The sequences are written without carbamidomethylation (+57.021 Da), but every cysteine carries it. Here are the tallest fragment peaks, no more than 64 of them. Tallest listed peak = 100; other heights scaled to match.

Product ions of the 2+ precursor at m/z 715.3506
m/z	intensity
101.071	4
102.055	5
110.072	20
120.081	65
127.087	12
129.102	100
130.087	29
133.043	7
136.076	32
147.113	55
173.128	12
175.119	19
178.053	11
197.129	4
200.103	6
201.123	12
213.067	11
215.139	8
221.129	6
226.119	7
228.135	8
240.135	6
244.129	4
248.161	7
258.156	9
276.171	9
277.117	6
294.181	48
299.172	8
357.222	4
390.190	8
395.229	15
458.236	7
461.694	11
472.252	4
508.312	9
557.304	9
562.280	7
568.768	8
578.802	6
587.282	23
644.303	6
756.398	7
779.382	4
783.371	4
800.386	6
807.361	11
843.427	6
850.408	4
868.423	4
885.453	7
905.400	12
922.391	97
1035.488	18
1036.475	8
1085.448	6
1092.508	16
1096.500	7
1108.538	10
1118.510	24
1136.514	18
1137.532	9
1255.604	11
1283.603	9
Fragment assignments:
y1: 147.113
y2: 294.181
y3: 395.229
y4: 508.312
y7: 843.427
b2: 201.123
b3: 357.222
b4: 472.252
b5: 587.282
b6: 644.303
b7: 807.361
b8: 922.391
b8++: 461.694
b9: 1035.488
b10: 1136.514
b10++: 568.768
b11: 1283.603
y1-H2O: 129.102
y1-NH3: 130.087
y2-H2O: 276.171
b10-H2O: 1118.510
a2: 173.128
internal LT-H2O: 197.129
internal LT: 215.139
immonium F: 120.081
immonium Y: 136.076
Top hit: SLRDDGYDLTFK
Probability correct: 99%
Mods: none
Elemental formula: C63H96N16O22
Calculated mass: 1428.6885 Da
Mass error: -1.3 ppm
Intensity explained: 67%
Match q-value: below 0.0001
Protein: Dolichyl-diphosphooligosaccharide--protein glycosyltransferase 48 kDa subunit (DPMN_119533, A0A9D4GLX7)
Species: Dreissena polymorpha
Order not fixed by the main ion series: S1-L2

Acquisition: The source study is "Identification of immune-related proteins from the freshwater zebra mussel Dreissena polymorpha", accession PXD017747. Sampled organism(s): Dreissena polymorpha. Protease: trypsin. Data acquired on Q Exactive HF.